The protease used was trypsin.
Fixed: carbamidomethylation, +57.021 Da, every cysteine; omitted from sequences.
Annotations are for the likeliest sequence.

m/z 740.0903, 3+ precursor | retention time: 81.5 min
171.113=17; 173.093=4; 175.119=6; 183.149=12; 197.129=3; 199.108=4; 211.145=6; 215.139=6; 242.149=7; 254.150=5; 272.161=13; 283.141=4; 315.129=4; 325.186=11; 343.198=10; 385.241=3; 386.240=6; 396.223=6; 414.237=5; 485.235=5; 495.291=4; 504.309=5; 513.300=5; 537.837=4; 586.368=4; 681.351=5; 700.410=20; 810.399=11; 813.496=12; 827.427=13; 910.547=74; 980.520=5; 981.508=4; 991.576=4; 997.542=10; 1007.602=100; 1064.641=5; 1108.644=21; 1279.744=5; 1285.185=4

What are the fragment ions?
* 175.119 = y1
* 586.368 = y5
* 700.410 = y6
* 813.496 = y7
* 910.547 = y8
* 1007.602 = y9
* 504.309 = y9 2+
* 1108.644 = y10
* 242.149 = b3
* 343.198 = b4
* 414.237 = b5
* 513.300 = b6
* 827.427 = b9
* 997.542 = b11
* 325.186 = b4-H2O
* 396.223 = b5-H2O
* 495.291 = b6-H2O
* 810.399 = b9-NH3
* 386.240 = a5
* 171.113 = int. GI
* 173.093 = int. TA
* 183.149 = int. PL-CO
* 197.129 = int. IT-H2O
* 199.108 = int. TP
* 211.145 = int. PL
* 215.139 = int. IT
* 254.150 = int. GIT-H2O
* 272.161 = int. GIT
* 315.129 = int. ENA
* 385.241 = int. ITAV

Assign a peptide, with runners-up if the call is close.
1. AGITAVENALGITPPLNAQLVR, probability 99%

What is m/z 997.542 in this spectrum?
The ion observed at m/z 997.542 is b11. It represents the first 11 residues (AGITAVENALG), charge 1+.

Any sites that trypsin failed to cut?
None present.

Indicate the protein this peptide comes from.
Nickel-dependent hydrogenase large subunit (EGM89_00825, A0AB74KMF6, Helicobacter pylori), residues 72 to 93; it is shared, with other genes numbering 27.